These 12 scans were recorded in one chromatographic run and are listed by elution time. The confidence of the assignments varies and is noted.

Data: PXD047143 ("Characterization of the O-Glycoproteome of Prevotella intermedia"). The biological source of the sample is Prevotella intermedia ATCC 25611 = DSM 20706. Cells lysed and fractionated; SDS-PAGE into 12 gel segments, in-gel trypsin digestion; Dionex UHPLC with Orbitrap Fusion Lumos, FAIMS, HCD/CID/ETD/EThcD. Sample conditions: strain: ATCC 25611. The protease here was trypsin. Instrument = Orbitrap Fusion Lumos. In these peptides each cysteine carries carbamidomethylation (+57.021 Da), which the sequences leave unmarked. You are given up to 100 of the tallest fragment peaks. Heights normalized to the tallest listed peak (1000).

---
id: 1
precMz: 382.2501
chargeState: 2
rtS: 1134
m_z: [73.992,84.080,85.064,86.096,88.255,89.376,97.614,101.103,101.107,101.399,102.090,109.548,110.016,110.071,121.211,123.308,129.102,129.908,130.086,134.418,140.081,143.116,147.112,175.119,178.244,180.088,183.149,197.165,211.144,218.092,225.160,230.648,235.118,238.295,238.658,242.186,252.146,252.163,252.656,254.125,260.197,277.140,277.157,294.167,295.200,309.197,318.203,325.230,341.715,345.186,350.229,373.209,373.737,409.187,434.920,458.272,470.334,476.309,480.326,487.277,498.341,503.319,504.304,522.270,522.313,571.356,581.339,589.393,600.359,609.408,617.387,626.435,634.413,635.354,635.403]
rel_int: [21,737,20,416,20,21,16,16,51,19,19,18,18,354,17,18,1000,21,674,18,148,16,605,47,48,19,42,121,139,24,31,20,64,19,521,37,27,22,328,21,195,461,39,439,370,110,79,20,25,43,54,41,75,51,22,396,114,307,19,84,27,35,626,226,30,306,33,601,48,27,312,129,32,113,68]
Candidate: no confident match
Neutral mass: 762.486 Da

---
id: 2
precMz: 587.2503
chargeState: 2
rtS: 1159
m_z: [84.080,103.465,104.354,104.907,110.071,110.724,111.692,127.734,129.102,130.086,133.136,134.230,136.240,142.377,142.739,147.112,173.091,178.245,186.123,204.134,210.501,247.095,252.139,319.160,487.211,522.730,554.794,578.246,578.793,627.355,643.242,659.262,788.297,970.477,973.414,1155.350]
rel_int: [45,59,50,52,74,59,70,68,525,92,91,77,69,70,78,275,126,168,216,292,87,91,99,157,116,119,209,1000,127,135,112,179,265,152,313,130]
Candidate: not identified
Neutral mass: 1172.486 Da

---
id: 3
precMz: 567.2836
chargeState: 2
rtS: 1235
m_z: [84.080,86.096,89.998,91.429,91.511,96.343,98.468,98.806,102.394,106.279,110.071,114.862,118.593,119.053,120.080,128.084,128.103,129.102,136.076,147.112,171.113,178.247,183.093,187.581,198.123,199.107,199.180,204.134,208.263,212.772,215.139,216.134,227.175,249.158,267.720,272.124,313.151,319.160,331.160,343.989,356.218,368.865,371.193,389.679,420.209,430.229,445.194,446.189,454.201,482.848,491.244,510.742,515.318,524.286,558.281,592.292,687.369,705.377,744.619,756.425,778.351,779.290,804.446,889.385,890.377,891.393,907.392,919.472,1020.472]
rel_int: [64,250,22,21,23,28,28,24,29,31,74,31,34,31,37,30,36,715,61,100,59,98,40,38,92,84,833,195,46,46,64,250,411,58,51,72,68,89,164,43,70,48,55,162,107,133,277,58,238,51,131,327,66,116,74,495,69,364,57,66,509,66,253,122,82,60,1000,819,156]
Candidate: no confident match
Neutral mass: 1132.553 Da
Several fragments fit a peptide of similar m/z: SKDVITATDGK/2 at m/z 567.80, with 147.112 [y1], 204.134 [y2], 216.134 [b2], 319.160 [y3], 331.160 [b3], 420.209 [y4], 430.229 [b4], 491.244 [y5], 592.292 [y6], 705.377 [y7], 804.446 [y8], 919.472 [y9]

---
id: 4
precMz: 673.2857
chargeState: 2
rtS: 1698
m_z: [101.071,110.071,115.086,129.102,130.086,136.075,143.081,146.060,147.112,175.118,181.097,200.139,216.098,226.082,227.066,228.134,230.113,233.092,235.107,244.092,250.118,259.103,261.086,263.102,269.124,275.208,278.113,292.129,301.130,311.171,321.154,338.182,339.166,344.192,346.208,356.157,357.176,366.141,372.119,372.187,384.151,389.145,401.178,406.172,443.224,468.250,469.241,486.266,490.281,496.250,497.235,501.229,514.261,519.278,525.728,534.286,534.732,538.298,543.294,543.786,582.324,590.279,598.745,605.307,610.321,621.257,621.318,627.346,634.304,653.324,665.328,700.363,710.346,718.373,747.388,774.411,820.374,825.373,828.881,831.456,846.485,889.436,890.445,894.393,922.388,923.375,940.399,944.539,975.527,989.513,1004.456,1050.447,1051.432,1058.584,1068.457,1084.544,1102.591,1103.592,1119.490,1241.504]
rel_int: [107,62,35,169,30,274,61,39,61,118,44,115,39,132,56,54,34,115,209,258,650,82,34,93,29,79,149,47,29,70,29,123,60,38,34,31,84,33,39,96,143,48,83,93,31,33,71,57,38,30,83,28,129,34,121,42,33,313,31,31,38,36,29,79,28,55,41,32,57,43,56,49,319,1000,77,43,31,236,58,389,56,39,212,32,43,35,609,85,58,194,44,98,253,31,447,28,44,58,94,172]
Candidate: none found
Neutral mass: 1344.557 Da
Several fragments fit a peptide of similar m/z: AASGNIIPSSTGAAK/2 at m/z 672.86, with 143.081 [b2], 147.112 [y1], 230.113 [b3], 346.208 [y4], 401.178 [b5], 514.261 [b6], 534.286 [y6], 621.318 [y7], 627.346 [b7], 718.373 [y8], 831.456 [y9], 944.539 [y10], 1058.584 [y11]

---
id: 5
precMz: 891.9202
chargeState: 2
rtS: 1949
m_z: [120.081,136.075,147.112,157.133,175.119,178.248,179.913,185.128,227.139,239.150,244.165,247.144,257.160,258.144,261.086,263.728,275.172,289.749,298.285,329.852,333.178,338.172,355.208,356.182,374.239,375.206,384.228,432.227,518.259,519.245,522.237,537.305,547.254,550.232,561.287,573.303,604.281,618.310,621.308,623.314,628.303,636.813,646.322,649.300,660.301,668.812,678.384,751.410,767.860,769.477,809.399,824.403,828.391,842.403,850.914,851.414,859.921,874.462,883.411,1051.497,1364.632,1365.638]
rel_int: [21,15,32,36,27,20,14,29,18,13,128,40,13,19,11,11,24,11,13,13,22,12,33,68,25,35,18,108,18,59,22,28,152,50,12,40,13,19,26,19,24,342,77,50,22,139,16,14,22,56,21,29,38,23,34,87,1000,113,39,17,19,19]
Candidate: no confident match
Neutral mass: 1781.826 Da

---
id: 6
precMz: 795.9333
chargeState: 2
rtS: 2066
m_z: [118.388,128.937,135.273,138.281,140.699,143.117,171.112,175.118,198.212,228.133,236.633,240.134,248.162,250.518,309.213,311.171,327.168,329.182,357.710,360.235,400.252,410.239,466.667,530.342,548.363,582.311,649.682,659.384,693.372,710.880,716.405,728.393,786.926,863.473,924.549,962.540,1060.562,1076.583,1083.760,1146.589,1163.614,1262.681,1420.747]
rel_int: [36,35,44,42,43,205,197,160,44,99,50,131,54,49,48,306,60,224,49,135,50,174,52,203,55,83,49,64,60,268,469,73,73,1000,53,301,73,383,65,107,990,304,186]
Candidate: AVGTNYNQVVKELR 60%
Neutral mass: 1589.852 Da
Labelled peaks: 311.171 [b4-H2O], 1262.681 [y10], 710.880 [y12++], 329.182 [b4], 143.117 [a2], 171.112 [b2], 1420.747 [y12], 175.118 [y1], 228.133 [b3], 786.926 [prec-H2O++]

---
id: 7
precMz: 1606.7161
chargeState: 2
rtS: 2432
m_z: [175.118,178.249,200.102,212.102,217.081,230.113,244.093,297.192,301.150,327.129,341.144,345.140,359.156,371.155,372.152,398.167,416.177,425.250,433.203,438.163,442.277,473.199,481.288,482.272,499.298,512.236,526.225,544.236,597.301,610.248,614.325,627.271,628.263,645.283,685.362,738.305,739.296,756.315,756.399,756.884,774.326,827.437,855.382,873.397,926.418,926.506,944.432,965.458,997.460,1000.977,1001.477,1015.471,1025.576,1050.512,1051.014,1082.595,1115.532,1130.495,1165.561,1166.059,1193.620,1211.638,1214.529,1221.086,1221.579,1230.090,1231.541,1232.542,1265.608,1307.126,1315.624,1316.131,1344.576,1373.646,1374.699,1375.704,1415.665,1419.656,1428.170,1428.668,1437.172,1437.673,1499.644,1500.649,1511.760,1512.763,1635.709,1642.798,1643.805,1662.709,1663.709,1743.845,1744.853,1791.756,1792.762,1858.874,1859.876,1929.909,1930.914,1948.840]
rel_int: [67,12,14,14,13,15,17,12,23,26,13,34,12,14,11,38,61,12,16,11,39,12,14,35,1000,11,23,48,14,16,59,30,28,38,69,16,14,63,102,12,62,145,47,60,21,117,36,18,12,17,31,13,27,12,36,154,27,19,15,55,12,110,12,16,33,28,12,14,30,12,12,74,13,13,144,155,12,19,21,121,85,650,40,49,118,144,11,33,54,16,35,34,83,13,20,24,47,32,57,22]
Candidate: no reliable match
Neutral mass: 3211.418 Da

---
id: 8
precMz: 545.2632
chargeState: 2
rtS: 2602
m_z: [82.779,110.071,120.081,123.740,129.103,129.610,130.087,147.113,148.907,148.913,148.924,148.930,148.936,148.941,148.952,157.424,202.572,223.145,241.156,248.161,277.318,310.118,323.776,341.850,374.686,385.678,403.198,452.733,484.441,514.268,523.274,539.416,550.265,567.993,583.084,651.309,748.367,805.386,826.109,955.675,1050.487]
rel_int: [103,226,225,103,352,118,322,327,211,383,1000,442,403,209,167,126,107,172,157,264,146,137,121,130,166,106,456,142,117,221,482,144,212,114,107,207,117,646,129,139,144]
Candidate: no peptide assigned
Neutral mass: 1088.512 Da

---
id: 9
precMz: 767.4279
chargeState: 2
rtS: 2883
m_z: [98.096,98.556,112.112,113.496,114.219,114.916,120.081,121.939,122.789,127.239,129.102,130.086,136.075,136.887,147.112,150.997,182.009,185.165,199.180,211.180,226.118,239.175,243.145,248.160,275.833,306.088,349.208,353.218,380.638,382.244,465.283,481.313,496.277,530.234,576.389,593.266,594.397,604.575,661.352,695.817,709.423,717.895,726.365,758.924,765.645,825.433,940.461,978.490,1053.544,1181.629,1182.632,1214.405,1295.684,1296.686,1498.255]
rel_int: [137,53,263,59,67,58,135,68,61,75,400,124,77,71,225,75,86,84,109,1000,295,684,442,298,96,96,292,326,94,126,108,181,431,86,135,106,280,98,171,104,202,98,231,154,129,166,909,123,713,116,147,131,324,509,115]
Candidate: no confident match
Neutral mass: 1532.841 Da

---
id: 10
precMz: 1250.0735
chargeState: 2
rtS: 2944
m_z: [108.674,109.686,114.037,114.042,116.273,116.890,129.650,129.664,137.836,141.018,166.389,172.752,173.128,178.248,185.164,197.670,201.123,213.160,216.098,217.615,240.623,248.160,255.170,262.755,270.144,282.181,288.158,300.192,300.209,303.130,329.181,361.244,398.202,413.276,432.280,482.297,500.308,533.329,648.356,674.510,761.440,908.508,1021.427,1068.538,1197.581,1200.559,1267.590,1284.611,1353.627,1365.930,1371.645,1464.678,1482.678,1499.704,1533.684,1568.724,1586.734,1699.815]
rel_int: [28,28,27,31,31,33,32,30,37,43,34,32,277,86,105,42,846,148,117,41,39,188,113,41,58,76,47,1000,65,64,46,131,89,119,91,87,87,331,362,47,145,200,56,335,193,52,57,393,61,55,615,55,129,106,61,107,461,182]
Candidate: none found
Neutral mass: 2498.132 Da

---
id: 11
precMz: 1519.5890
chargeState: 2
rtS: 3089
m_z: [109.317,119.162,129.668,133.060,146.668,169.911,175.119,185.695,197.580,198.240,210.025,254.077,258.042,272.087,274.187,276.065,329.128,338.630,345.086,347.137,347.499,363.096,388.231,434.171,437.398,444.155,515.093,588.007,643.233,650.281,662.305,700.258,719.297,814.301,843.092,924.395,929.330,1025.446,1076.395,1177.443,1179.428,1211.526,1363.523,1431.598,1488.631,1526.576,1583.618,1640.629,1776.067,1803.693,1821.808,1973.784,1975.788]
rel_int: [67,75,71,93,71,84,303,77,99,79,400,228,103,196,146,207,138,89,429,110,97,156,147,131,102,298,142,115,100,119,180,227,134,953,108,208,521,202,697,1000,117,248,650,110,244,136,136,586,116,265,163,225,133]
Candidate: unidentified
Neutral mass: 3037.163 Da

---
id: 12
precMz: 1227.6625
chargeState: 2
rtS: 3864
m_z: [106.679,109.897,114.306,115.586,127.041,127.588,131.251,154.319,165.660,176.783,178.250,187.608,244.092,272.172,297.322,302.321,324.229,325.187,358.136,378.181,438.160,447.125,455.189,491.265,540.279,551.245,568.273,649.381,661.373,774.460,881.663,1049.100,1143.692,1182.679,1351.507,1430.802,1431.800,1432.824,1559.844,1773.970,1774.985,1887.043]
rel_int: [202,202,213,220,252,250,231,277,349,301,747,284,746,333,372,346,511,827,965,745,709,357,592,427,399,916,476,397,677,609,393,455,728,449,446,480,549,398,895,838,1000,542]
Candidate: unidentified
Neutral mass: 2453.310 Da